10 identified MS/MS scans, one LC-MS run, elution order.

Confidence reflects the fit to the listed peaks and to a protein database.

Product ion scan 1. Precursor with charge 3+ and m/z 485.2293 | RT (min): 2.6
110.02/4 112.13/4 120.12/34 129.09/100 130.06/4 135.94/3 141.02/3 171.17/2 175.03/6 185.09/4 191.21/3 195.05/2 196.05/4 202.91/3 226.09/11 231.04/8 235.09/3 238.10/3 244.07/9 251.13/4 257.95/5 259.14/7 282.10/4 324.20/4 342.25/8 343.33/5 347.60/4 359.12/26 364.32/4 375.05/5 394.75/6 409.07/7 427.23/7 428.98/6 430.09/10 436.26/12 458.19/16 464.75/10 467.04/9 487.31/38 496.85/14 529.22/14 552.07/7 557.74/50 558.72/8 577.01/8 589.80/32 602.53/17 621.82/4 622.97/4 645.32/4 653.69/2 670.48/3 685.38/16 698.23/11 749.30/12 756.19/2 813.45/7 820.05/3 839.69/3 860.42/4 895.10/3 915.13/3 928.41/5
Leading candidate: FKGEDKM[Oxidation]DGAPSR
Confidence: firm, 99%
Calculated mass: 1452.6667 Da
Intensity explained: 32%
Neutral mass: 1452.666 Da
Order taken from the database: G3-E4, D5-K6, M7-D8, P11-S12
Identified fragments: {"120.12": "imm(F)", "175.03": "y1", "244.07": "y2-H2O or y5++", "259.14": "b2-NH3", "342.25": "b9+++ or y3-NH3", "359.12": "y3", "430.09": "y4", "436.26": "y12+++", "487.31": "y5", "496.85": "y9++", "589.80": "y11++", "749.30": "y7"}

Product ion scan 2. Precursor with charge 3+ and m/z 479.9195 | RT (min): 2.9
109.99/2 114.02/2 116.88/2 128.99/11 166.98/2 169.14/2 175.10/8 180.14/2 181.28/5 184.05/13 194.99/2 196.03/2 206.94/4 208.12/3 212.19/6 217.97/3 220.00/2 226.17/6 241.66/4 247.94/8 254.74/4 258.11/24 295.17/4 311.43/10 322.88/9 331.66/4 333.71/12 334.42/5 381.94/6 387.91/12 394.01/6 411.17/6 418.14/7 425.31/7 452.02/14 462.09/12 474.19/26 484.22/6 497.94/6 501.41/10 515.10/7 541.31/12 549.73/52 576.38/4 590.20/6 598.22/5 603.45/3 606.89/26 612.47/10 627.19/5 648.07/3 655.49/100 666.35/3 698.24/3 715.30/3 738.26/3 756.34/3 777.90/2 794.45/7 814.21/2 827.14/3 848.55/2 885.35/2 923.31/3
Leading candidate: KPNPVEEEPSRR
Confidence: firm, 99%
Calculated mass: 1436.7372 Da
Intensity explained: 56%
Neutral mass: 1436.737 Da
Order taken from the database: S10-R11
Identified fragments: {"175.10": "y1", "226.17": "b2", "258.11": "y4++", "322.88": "y5++", "418.14": "y3", "452.02": "y7++", "462.09": "b8++", "474.19": "precursor-H2O+++", "501.41": "y8++", "549.73": "y9++", "606.89": "y10++", "655.49": "y11++", "794.45": "b7", "923.31": "b8"}

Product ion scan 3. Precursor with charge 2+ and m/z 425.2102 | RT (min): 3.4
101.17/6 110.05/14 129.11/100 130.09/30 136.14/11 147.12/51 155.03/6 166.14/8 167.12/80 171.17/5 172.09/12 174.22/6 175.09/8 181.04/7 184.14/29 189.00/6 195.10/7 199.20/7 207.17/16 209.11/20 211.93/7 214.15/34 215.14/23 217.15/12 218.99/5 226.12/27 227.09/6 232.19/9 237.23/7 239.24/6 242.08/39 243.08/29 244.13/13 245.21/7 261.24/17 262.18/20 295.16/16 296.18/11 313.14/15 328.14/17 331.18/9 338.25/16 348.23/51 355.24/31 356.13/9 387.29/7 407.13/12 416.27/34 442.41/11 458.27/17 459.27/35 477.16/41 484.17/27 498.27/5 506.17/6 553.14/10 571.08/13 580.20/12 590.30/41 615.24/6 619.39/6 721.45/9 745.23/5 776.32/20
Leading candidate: QMLESNK
Confidence: firm, 99%
Calculated mass: 848.4062 Da
Intensity explained: 40%
Neutral mass: 848.406 Da
Order taken from the database: none
Identified fragments: {"101.17": "a1", "129.11": "y1-H2O", "147.12": "y1", "232.19": "a2", "239.24": "y4++", "242.08": "b2-H2O", "261.24": "y2", "331.18": "y3-NH3", "348.23": "y3", "355.24": "b3-H2O", "416.27": "precursor-H2O++", "477.16": "y4", "484.17": "b4-H2O", "590.30": "y5", "721.45": "y6"}

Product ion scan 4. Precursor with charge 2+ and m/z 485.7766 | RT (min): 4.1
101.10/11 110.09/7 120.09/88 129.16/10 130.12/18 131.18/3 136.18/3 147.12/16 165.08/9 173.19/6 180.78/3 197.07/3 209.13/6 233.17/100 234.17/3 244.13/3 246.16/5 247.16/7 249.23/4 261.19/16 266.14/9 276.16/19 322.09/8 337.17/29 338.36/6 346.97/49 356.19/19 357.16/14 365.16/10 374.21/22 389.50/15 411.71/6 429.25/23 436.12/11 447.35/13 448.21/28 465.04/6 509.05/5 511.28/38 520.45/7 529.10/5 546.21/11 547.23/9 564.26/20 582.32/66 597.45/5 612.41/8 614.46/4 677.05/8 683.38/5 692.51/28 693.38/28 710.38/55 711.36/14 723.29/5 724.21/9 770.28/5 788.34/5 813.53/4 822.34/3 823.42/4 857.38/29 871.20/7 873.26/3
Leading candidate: LFQAHQVK
Confidence: firm, 99%
Calculated mass: 969.5396 Da
Intensity explained: 54%
Neutral mass: 969.539 Da
Order taken from the database: none
Identified fragments: {"110.09": "imm(H)", "120.09": "imm(F)", "129.16": "y1-H2O", "130.12": "y1-NH3", "147.12": "y1", "233.17": "a2", "244.13": "b2-NH3", "246.16": "y2", "261.19": "b2", "356.19": "y3-H2O", "374.21": "y3", "429.25": "y7++", "511.28": "y4", "582.32": "y5", "597.45": "b5", "710.38": "y6", "711.36": "y6 isotope", "857.38": "y7"}

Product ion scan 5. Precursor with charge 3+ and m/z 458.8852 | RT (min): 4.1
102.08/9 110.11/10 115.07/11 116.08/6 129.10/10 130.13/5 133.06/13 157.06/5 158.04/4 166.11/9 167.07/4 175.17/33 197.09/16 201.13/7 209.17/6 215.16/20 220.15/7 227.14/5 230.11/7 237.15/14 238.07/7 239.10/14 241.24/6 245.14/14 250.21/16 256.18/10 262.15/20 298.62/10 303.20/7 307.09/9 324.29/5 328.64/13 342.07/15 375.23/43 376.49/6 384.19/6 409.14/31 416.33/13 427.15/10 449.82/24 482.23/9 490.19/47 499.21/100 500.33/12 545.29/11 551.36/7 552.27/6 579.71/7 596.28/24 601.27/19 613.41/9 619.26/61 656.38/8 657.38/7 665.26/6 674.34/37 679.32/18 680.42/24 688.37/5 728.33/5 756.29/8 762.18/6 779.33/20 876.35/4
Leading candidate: VRQDPC[Carbamidomethyl]EDISR
Confidence: firm, 99%
Calculated mass: 1373.6358 Da
Intensity explained: 51%
Neutral mass: 1373.634 Da
Order taken from the database: V1-R2
Identified fragments: {"157.06": "y1-H2O", "175.17": "y1", "239.10": "b2-NH3", "245.14": "y2-NH3", "250.21": "b4++", "256.18": "b2", "262.15": "y2", "298.62": "b5++", "375.23": "y3", "384.19": "b3", "482.23": "b4-NH3", "490.19": "y4", "499.21": "b4", "500.33": "b4 isotope", "551.36": "y9-H2O++", "596.28": "b5", "601.27": "b10++ or y5-H2O", "619.26": "y5", "756.29": "b6", "779.33": "y6", "876.35": "y7"}

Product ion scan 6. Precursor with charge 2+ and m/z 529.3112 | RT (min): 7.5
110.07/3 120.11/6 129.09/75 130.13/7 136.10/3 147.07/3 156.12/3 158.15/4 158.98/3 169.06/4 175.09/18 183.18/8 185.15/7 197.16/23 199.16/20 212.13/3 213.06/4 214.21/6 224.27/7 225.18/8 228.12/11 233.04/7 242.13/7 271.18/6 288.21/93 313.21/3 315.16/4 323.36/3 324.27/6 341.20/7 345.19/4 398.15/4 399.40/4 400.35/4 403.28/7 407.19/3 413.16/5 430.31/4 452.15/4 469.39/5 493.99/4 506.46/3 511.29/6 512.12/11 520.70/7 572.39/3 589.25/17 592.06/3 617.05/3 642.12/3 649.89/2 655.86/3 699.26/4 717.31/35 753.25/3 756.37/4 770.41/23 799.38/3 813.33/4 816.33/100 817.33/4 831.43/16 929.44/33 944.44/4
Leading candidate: KIVQWDIR
Confidence: firm, 99%
Calculated mass: 1056.6080 Da
Intensity explained: 55%
Neutral mass: 1056.608 Da
Order taken from the database: none
Identified fragments: {"175.09": "y1", "214.21": "a2", "225.18": "b2-NH3", "242.13": "b2", "271.18": "y2-NH3", "288.21": "y2", "313.21": "a3", "324.27": "b3-NH3", "341.20": "b3", "403.28": "y3", "452.15": "b4-NH3", "469.39": "b4", "589.25": "y4", "699.26": "y5-H2O", "717.31": "y5", "753.25": "b6-NH3", "770.41": "b6", "799.38": "y6-NH3", "816.33": "y6", "817.33": "y6 isotope", "929.44": "y7"}

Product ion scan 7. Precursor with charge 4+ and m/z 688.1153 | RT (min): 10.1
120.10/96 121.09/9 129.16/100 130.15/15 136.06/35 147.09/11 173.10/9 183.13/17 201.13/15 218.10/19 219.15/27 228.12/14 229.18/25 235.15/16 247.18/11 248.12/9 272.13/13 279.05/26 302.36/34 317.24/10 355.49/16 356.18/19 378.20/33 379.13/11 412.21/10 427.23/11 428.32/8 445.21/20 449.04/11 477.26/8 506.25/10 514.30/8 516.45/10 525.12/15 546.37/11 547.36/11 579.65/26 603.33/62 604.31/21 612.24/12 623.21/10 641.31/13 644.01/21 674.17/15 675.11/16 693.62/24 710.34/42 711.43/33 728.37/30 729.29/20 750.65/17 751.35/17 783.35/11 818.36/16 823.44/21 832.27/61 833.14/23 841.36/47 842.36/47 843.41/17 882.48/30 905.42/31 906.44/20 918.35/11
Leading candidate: KATGSPVSIFVYDVKPGAEEQTQVAK
Confidence: firm, 99%
Calculated mass: 2748.4334 Da
Intensity explained: 39%
Neutral mass: 2748.432 Da
Order taken from the database: K1-V7, F10-V11, D13-Q21, T22-Q23
Identified fragments: {"120.10": "imm(F)", "129.16": "y1-H2O", "136.06": "imm(Y)", "147.09": "y1", "201.13": "y2-NH3", "218.10": "y2", "317.24": "y3", "427.23": "b5-H2O or y4-H2O", "445.21": "y4 or b5", "546.37": "y5", "641.31": "b7", "674.17": "y6 or b13-H2O++", "710.34": "b8-H2O", "728.37": "b8", "750.65": "y14++", "832.27": "y15++", "841.36": "b9"}

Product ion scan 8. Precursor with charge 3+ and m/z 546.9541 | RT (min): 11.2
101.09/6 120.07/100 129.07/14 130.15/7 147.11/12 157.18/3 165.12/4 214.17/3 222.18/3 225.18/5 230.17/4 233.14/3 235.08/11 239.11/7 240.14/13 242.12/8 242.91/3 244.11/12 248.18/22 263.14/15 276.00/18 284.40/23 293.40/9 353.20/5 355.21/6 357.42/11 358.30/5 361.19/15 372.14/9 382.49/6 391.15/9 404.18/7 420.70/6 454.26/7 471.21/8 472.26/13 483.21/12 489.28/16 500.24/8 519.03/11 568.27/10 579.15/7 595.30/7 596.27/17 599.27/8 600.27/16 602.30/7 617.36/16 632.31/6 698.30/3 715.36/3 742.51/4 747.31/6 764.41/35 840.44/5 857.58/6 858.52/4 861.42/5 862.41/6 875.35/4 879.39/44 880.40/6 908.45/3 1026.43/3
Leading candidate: QKDQLFDFQQLTK
Confidence: firm, 99%
Calculated mass: 1637.8413 Da
Intensity explained: 63%
Neutral mass: 1637.840 Da
Order taken from the database: Q1-D3
Identified fragments: {"101.09": "a1", "120.07": "imm(F)", "129.07": "y1-H2O or b2++", "147.11": "y1", "230.17": "y2-H2O", "239.11": "b2-H2O", "240.14": "b2-NH3", "248.18": "y2", "355.21": "b3-NH3", "361.19": "y3", "372.14": "b3", "471.21": "y4-H2O", "472.26": "y4-NH3 or a4", "483.21": "b4-NH3", "489.28": "y4", "500.24": "b4", "595.30": "b5-H2O", "596.27": "b5-NH3", "599.27": "y5-H2O", "600.27": "y5-NH3", "617.36": "y5", "764.41": "y6", "861.42": "y7-H2O", "862.41": "y7-NH3", "875.35": "b7", "879.39": "y7", "880.40": "y7 isotope", "1026.43": "y8"}

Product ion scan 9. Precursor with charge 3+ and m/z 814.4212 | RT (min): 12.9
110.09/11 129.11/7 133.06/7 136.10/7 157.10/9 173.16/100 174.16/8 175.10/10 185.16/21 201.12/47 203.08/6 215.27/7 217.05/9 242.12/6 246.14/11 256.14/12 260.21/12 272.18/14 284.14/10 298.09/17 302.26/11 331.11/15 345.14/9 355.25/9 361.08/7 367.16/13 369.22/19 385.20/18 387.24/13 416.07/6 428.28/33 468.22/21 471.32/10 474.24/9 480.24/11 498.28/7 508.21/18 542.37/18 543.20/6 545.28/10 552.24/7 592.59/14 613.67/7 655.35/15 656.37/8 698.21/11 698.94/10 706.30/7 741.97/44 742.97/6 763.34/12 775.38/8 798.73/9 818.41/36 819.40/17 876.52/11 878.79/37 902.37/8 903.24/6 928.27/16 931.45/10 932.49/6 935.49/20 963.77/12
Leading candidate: TVTTLAVC[Carbamidomethyl]ISPDHDIYLAAQPR
Confidence: firm, 99%
Calculated mass: 2440.2420 Da
Intensity explained: 54%
Neutral mass: 2440.242 Da
Order taken from the database: T1-V2, T4-L5, S10-D14, A19-Q20
Identified fragments: {"110.09": "imm(H)", "136.10": "imm(Y)", "157.10": "y1-H2O", "173.16": "a2", "175.10": "y1", "201.12": "b2", "272.18": "y2", "284.14": "b3-H2O", "302.26": "b3", "385.20": "b4-H2O", "471.32": "y4", "498.28": "b5-H2O", "542.37": "y5", "543.20": "y5 isotope", "655.35": "y6", "656.37": "y6 isotope", "698.21": "y12++ or b13++", "741.97": "y13++", "798.73": "y14++", "818.41": "y7", "819.40": "y7 isotope", "878.79": "y15++", "928.27": "y16++", "931.45": "y8", "932.49": "y8 isotope", "963.77": "y17++"}

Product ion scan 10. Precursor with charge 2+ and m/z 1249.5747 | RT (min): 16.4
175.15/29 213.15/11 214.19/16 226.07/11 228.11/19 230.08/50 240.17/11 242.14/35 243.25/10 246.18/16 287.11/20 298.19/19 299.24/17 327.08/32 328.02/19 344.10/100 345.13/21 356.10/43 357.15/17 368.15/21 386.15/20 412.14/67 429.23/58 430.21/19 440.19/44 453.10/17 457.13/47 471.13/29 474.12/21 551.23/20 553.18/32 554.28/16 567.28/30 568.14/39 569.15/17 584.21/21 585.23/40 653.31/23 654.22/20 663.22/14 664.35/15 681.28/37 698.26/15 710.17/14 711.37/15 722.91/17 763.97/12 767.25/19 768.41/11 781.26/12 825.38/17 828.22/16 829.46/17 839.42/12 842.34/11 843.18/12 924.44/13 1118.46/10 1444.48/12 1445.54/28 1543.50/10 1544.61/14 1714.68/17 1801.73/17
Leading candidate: NDGGLQISGLVPDDTGMFQC[Carbamidomethyl]FAR
Confidence: firm, 99%
Calculated mass: 2497.1366 Da
Intensity explained: 52%
Neutral mass: 2497.135 Da
Order taken from the database: N1-D2, S8-G9, P12-M17, C20-F21
Identified fragments: {"175.15": "y1", "213.15": "b2-NH3", "228.11": "y2-H2O", "230.08": "b2", "246.18": "y2", "287.11": "b3", "327.08": "b4-NH3", "344.10": "b4", "429.23": "a5", "440.19": "b5-NH3", "457.13": "b5", "553.18": "y4", "567.28": "b6-H2O", "568.14": "b6-NH3", "569.15": "b6-NH3 isotope", "585.23": "b6", "663.22": "y5-H2O", "664.35": "y5-NH3", "681.28": "y5", "698.26": "b7", "722.91": "y12++", "767.25": "b8-H2O", "825.38": "b9-NH3", "828.22": "y6", "842.34": "b9", "1444.48": "y12", "1543.50": "y13"}

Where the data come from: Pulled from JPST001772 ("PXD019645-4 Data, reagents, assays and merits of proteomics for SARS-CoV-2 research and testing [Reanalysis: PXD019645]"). Proteolysis was carried out with trypsin. MS instrument: Orbitrap Fusion Lumos. Fragments were measured at unit resolution, so match them within 0.5 m/z.